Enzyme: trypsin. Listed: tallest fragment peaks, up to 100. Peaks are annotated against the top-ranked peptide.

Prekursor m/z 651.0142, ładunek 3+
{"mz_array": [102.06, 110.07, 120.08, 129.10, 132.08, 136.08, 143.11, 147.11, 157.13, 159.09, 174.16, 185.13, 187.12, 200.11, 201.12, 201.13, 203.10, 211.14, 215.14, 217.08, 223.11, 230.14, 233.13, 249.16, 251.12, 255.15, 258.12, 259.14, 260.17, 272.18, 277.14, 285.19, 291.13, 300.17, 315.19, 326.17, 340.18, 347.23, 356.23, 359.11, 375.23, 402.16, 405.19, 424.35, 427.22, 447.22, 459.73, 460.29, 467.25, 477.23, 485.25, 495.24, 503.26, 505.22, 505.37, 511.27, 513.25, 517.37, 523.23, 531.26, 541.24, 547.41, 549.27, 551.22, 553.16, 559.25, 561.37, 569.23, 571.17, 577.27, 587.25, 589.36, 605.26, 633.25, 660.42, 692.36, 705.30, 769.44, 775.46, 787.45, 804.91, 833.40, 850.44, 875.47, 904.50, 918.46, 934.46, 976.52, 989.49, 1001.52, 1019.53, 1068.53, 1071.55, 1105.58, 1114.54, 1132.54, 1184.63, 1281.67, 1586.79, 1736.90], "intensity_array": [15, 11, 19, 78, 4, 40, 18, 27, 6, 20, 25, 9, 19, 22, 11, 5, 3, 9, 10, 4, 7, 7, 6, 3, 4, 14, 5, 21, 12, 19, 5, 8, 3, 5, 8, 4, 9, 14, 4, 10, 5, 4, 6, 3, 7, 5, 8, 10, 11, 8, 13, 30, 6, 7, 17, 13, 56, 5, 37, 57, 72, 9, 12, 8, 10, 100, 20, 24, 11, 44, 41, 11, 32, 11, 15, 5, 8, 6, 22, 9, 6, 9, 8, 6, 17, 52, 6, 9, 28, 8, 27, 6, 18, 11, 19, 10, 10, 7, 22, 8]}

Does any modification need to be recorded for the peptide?
None to report.

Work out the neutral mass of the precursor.
1950.021 Da, obtained as 3 × (m/z − 1.00728).

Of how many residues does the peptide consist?
17 residues.

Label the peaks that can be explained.
136.08 immonium Y; 147.11 y1; 215.14 b2; 272.18 y5-H2O²⁺; 347.23 y3; 660.42 y6; 769.44 b7; 775.46 y7; 804.91 y14²⁺; 904.50 y8; 1001.52 y9-H2O; 1019.53 y9; 1586.79 b14-H2O; 1736.90 y15

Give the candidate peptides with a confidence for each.
ITKPLESYDEDVTLSLK, confident

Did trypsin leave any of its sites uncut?
No missed cleavages.

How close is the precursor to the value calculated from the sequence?
The m/z calculates to 651.0139, so the error is +0.5 ppm.

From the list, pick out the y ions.
y1, y3, y6, y7, y8, y9, y14 and y15.

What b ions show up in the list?
b2 and b7.